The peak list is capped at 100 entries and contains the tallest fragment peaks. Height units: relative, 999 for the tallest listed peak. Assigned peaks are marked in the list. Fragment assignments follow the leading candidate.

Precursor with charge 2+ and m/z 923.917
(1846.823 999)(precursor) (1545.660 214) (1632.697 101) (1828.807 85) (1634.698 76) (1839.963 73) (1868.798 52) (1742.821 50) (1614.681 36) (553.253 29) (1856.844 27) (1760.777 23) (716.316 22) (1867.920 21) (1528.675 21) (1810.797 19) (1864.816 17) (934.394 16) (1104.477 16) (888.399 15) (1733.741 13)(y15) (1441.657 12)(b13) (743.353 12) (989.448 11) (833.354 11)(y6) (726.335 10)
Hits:
- LNSVTPEDTGTYYC(+57.02)AR | tentative, 60%
Measured neutral mass: 1845.819 Da

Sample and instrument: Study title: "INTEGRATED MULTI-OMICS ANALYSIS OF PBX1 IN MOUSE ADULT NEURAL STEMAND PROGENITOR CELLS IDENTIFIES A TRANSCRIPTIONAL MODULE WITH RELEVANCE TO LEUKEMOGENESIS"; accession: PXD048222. The sample originates from Mus musculus. The protease used was trypsin. The instrument in this experiment was timsTOF Pro 2. Fragment m/z values are singly charged equivalents where a charge could be assigned, and as recorded otherwise.